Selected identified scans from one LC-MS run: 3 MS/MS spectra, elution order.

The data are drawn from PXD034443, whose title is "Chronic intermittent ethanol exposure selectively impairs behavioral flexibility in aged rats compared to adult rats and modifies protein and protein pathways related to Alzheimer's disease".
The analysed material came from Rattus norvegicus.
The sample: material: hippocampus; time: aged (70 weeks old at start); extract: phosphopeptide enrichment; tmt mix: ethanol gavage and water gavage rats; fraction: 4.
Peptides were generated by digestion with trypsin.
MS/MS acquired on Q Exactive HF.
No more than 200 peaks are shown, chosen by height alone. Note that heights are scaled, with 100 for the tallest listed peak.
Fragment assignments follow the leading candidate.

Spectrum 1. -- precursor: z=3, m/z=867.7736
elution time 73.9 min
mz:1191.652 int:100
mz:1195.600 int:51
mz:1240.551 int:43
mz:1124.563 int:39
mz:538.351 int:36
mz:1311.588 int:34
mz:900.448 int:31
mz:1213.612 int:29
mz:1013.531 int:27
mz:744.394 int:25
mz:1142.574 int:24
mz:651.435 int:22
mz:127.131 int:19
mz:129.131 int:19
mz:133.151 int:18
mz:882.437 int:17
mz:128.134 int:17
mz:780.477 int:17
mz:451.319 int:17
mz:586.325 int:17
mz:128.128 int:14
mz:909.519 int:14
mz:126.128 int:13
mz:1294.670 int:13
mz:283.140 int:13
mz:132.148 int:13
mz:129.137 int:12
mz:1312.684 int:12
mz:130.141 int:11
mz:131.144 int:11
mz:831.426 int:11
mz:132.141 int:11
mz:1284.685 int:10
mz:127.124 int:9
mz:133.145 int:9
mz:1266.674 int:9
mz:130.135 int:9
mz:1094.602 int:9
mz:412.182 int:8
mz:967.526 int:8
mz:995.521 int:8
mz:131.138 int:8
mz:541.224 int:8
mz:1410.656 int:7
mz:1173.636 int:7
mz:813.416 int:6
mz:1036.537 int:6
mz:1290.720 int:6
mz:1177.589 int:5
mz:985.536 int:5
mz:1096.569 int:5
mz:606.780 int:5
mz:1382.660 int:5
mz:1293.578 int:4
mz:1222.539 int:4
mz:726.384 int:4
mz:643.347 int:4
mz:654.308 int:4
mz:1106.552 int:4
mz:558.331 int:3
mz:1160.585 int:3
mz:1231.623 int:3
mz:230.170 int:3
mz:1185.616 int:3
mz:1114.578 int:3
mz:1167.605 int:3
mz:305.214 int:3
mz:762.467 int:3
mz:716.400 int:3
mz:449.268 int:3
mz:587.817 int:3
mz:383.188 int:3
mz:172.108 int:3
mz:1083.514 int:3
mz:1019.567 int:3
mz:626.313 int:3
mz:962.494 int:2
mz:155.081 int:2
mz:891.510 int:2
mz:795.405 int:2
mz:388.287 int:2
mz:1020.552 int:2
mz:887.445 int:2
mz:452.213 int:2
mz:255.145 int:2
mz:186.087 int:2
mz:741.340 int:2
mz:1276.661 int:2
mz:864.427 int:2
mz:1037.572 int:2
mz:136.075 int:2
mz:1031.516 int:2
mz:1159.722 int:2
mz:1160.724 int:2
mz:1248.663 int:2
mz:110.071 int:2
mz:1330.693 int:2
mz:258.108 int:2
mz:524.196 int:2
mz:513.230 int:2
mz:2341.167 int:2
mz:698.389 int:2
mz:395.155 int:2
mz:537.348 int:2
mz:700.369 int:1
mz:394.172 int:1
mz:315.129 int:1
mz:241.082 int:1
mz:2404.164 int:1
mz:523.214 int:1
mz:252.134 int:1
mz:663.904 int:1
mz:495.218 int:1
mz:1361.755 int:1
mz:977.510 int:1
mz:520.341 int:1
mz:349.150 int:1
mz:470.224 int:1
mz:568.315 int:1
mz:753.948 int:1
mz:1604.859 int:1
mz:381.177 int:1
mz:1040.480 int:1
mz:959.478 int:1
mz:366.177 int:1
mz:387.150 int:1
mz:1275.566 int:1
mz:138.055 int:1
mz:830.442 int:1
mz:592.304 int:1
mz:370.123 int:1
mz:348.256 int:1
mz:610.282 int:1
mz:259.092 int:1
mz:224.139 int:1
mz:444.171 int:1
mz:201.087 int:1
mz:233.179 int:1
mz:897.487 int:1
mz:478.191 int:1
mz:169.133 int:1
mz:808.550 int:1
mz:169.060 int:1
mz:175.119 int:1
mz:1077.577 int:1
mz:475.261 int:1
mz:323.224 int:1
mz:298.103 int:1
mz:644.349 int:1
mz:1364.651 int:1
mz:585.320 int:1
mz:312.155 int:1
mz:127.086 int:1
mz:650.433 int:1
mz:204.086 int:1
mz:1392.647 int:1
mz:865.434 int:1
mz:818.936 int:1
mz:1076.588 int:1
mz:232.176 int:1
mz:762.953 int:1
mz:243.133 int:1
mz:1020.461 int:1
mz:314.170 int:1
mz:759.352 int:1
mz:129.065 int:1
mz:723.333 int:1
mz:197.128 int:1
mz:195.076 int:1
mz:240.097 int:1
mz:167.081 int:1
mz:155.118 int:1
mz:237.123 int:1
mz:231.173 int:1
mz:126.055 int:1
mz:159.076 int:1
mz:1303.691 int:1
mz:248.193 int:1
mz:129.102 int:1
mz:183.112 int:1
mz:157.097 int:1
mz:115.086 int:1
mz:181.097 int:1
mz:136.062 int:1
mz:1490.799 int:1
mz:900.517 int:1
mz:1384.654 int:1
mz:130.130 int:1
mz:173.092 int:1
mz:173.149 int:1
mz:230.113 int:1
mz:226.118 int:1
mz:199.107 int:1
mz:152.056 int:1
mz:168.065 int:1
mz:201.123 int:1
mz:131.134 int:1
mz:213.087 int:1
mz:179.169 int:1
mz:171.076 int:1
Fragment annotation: 451.319 is y1; 538.351 is y2; 651.435 is y3; 780.477 is y4; 909.519 is y5; 1037.572 is y6; 1094.602 is y7; 1191.652 is y8; 1290.720 is y9; 1361.755 is y10; 1490.799 is y11; 449.268 is b2; 586.325 is b3; 643.347 is b4; 744.394 is b5; 831.426 is b6; 1240.551 is b9; 1311.588 is b10; 1410.656 is b11; 520.341 is y2-H2O; 762.467 is y4-H2O; 891.510 is y5-H2O; 1019.567 is y6-H2O; 1020.552 is y6-NH3; 1076.588 is y7-H2O; 1077.577 is y7-NH3; 1173.636 is y8-H2O; 587.817 is y8-NH3(2+); 568.315 is b3-H2O; 726.384 is b5-H2O; 813.416 is b6-H2O; 900.448 is b7-H3PO4; 1013.531 is b8-H3PO4; 1142.574 is b9-H3PO4; 1222.539 is b9-H2O; 1213.612 is b10-H3PO4; 1293.578 is b10-H2O; 1312.684 is b11-H3PO4; 1392.647 is b11-H2O; 558.331 is a3; 716.400 is a5; 1382.660 is a11; 127.086 is PG-CO internal; 155.081 is PG internal; 159.076 is GT internal; 169.133 is VP-CO internal; 173.092 is EA-CO internal; 183.112 is LS-H2O internal; 186.087 is GQ internal; 197.128 is VP internal; 201.087 is EA internal; 201.123 is LS internal; 230.113 is QE-CO internal; 240.097 is QE-H2O internal; 241.082 is EE-H2O internal; 243.133 is LE internal; 258.108 is QE internal; 259.092 is EE internal; 283.140 is PGQ internal; 314.170 is LEA internal; 315.129 is GQE internal; 387.150 is QEE internal; 412.182 is PGQE internal; 444.171 is GQEE internal; 541.224 is PGQEE internal; 654.308 is PGQEEL internal; 110.071 is imm. H; 305.214 is intact tag; 126.128 is reporter ion; 127.124 is reporter ion; 127.131 is reporter ion; 128.128 is reporter ion; 128.134 is reporter ion; 129.131 is reporter ion; 129.137 is reporter ion; 130.130 is reporter ion; 130.135 is reporter ion; 130.141 is reporter ion; 131.134 is reporter ion; 131.138 is reporter ion; 131.144 is reporter ion; 132.141 is reporter ion; 132.148 is reporter ion; 133.145 is reporter ion; 133.151 is reporter ion; 644.349 is b4+i
First choice: (+304.21)-GSHGTSS(+79.97)LEAVPGQEELSK(+304.21), fairly confident, 95%

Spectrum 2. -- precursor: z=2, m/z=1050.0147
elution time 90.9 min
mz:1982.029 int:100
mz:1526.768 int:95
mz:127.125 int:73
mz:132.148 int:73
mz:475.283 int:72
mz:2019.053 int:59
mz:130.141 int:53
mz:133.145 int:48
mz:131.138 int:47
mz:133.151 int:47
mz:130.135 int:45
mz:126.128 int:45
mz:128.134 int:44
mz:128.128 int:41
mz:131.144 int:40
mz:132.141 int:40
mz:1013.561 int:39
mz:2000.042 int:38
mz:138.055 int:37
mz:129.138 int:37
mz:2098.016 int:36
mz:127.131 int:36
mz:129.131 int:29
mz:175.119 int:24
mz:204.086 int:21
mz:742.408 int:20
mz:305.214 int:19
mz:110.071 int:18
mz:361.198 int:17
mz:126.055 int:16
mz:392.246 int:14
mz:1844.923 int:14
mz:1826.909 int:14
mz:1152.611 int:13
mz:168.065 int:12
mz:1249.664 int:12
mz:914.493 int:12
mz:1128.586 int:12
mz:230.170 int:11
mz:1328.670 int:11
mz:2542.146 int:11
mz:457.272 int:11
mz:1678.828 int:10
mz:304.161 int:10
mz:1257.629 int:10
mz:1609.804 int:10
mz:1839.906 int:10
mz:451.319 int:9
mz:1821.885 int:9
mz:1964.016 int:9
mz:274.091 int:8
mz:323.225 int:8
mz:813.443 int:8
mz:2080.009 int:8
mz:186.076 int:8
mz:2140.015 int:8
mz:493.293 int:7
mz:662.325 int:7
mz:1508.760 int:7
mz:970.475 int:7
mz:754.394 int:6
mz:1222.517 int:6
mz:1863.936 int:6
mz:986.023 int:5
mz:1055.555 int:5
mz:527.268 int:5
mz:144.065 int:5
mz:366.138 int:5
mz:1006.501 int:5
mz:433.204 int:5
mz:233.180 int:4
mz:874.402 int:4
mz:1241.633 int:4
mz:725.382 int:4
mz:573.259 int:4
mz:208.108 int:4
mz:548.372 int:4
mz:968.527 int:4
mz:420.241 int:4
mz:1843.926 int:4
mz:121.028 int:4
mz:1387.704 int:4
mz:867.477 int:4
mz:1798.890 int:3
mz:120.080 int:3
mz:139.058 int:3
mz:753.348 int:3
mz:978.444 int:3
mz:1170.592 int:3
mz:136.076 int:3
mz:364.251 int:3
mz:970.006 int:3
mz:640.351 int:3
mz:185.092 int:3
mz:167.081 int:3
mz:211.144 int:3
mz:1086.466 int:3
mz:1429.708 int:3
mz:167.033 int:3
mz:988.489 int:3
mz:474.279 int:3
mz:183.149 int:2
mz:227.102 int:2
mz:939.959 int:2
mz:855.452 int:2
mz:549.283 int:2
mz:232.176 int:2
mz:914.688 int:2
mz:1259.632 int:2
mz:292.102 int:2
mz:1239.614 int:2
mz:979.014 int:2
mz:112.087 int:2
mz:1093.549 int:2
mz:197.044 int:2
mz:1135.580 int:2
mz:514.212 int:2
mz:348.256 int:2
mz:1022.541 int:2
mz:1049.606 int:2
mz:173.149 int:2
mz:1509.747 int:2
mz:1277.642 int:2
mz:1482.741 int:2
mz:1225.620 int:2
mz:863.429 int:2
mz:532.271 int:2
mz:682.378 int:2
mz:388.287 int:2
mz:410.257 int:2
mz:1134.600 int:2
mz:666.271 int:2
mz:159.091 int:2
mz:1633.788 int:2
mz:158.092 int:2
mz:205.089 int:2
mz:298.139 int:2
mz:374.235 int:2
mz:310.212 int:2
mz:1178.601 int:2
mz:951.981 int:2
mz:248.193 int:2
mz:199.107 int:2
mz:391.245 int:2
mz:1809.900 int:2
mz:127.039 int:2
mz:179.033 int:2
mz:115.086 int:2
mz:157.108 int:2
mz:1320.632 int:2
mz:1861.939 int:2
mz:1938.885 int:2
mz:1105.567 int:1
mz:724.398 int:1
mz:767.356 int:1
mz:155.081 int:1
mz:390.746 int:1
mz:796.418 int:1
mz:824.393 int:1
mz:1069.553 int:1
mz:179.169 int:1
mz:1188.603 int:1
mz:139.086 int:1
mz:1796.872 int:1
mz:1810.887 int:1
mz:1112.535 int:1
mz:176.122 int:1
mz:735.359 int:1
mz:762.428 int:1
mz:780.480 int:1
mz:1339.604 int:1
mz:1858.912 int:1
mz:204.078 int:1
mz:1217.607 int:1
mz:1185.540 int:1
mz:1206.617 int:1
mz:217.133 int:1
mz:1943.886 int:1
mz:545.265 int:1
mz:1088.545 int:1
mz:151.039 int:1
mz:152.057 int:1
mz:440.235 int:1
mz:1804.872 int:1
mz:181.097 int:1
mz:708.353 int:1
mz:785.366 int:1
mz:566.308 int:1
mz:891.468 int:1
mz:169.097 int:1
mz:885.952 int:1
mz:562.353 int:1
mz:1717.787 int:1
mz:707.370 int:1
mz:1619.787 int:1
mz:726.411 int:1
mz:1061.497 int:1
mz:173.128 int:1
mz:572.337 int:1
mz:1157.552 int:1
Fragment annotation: 175.119 is y1; 304.161 is y2; 433.204 is y3; 532.271 is y4; 742.408 is y6; 813.443 is y7; 914.493 is y8; 1013.561 is y9; 1128.586 is y10; 1257.629 is y11; 1328.670 is y12; 1429.708 is y13; 1526.768 is y14; 392.246 is b1; 573.259 is b2; 1086.466 is b7; 1185.540 is b8; 157.108 is y1-H2O; 158.092 is y1-NH3; 724.398 is y6-H2O; 725.382 is y6-NH3; 796.418 is y7-NH3; 1239.614 is y11-H2O; 1508.760 is y14-H2O; 1609.804 is y15-H3PO4; 475.283 is b2-H3PO4; 572.337 is b3-H3PO4; 753.348 is b4-H2O; 824.393 is b5-H2O; 988.489 is b7-H3PO4; 1188.603 is b9-H3PO4; 1259.632 is b10-H3PO4; 1339.604 is b10-H2O; 364.251 is a1; 545.265 is a2; 310.212 is PLV internal; 514.212 is PTAED internal; 112.087 is imm. R-NH3; 305.214 is intact tag; 126.128 is reporter ion; 127.125 is reporter ion; 127.131 is reporter ion; 128.128 is reporter ion; 128.134 is reporter ion; 129.131 is reporter ion; 129.138 is reporter ion; 130.135 is reporter ion; 130.141 is reporter ion; 131.138 is reporter ion; 131.144 is reporter ion; 132.141 is reporter ion; 132.148 is reporter ion; 133.145 is reporter ion; 133.151 is reporter ion; 176.122 is y1+i
First choice: (+304.21)-ST(+79.97)PTAEDVTAPLVEER, confident, 99%

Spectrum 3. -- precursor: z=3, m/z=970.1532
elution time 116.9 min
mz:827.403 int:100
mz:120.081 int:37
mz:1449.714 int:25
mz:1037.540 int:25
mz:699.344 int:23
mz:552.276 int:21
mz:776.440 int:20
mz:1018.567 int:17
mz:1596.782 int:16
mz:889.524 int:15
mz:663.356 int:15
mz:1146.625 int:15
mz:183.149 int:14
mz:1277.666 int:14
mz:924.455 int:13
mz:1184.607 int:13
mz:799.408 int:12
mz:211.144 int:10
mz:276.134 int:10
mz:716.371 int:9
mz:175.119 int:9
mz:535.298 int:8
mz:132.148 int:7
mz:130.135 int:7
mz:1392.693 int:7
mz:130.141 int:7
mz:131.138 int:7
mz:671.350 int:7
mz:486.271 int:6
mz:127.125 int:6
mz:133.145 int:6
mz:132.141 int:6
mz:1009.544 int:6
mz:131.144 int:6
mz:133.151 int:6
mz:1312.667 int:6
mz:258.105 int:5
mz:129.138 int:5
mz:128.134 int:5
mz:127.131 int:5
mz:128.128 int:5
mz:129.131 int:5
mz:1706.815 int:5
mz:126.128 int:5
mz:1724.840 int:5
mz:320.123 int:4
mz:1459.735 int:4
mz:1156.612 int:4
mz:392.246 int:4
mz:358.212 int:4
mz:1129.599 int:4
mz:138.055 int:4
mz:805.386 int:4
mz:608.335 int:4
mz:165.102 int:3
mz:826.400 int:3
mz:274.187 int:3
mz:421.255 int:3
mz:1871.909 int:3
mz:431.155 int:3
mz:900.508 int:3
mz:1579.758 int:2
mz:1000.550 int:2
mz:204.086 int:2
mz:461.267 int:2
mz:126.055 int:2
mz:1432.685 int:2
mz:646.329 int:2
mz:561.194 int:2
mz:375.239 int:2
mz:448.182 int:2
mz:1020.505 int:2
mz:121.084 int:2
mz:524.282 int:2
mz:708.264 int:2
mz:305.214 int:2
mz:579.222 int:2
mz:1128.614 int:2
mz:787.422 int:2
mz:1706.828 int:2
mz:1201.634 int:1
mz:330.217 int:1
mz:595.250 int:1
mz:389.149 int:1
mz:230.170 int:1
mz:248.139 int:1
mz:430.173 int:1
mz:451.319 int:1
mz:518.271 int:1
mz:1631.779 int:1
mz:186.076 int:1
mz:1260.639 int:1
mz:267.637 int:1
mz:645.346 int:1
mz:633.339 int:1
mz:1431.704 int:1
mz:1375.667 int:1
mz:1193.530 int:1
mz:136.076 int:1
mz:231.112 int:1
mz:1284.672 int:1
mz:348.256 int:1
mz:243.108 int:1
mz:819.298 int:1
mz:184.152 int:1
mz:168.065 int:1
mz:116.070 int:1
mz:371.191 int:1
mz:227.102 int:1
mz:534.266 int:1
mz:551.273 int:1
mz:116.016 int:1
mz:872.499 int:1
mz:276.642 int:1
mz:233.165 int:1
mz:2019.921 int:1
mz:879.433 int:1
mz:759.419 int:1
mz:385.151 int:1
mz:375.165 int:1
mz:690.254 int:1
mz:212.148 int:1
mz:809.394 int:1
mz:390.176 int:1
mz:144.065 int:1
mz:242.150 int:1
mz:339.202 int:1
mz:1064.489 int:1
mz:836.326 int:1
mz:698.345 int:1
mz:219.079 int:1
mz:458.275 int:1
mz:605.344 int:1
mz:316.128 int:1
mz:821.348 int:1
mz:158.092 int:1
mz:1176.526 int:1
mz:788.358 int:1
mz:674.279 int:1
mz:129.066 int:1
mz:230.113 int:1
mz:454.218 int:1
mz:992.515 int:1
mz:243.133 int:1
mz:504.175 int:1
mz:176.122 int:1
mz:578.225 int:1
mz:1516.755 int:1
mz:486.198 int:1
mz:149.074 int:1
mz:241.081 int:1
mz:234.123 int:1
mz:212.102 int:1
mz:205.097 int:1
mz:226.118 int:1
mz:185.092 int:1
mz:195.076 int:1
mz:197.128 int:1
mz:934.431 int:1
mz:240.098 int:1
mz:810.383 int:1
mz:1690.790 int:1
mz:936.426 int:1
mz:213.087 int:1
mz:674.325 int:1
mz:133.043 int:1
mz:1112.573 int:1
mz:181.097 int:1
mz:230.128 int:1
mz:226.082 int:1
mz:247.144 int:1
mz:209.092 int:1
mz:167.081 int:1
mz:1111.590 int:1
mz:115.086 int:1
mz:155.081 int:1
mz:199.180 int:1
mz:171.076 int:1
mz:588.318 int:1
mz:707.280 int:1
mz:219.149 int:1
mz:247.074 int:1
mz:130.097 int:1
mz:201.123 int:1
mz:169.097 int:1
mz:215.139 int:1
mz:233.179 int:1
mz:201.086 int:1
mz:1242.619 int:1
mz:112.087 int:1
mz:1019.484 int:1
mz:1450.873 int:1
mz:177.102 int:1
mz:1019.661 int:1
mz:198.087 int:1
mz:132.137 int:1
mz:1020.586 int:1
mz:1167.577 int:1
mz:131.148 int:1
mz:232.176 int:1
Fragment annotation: 175.119 is y1; 274.187 is y2; 421.255 is y3; 535.298 is y4; 663.356 is y5; 776.440 is y6; 889.524 is y7; 1018.567 is y8; 1146.625 is y9; 1277.666 is y10; 1392.693 is y11; 1449.714 is y12; 1596.782 is y13; 1724.840 is y14; 1871.909 is y15; 392.246 is b1; 552.276 is b2; 699.344 is b3; 827.403 is b4; 924.455 is b5; 1037.540 is b6; 1184.607 is b7; 1312.667 is b8; 1459.735 is b9; 1516.755 is b10; 1631.779 is b11; 2019.921 is b14; 158.092 is y1-NH3; 518.271 is y4-NH3; 646.329 is y5-NH3; 759.419 is y6-NH3; 872.499 is y7-NH3; 1000.550 is y8-H2O; 1128.614 is y9-H2O; 1129.599 is y9-NH3; 1260.639 is y10-NH3; 1375.667 is y11-NH3; 1431.704 is y12-H2O; 1432.685 is y12-NH3; 1579.758 is y13-NH3; 1706.828 is y14-H2O; 534.266 is b2-H2O; 809.394 is b4-H2O; 810.383 is b4-NH3; 1020.505 is b6-NH3; 1167.577 is b7-NH3; 524.282 is a2; 671.350 is a3; 799.408 is a4; 1009.544 is a6; 1156.612 is a7; 1284.672 is a8; 177.102 is FG-CO internal; 183.149 is PL-CO internal; 205.097 is FG internal; 211.144 is PL internal; 215.139 is EI-CO internal; 219.079 is DM-CO internal; 219.149 is FV-CO internal; 226.118 is QP internal; 242.150 is IQ internal; 243.108 is QN internal; 243.133 is EI internal; 247.074 is DM internal; 247.144 is FV internal; 248.139 is FQ-CO internal; 276.134 is FQ internal; 320.123 is FGD internal; 339.202 is QPL internal; 358.212 is PLF internal; 371.191 is QEI internal; 389.149 is MQE internal; 390.176 is QNF internal; 448.182 is QFGD internal; 486.271 is FQPL internal; 504.175 is DMQE internal; 633.339 is PLFQF internal; 112.087 is imm. R-NH3; 120.081 is imm. F; 133.043 is imm. C(cam); 305.214 is intact tag; 126.128 is reporter ion; 127.125 is reporter ion; 127.131 is reporter ion; 128.128 is reporter ion; 128.134 is reporter ion; 129.131 is reporter ion; 129.138 is reporter ion; 130.135 is reporter ion; 130.141 is reporter ion; 131.138 is reporter ion; 131.144 is reporter ion; 131.148 is reporter ion; 132.137 is reporter ion; 132.141 is reporter ion; 132.148 is reporter ion; 133.145 is reporter ion; 133.151 is reporter ion; 121.084 is imm. F+i; 176.122 is y1+i; 184.152 is PL-CO internal+i; 212.148 is PL internal+i
First choice: (+304.21)-SC(+57.02)FQPLFQFGDMQEIIQNFVR, confident, 99%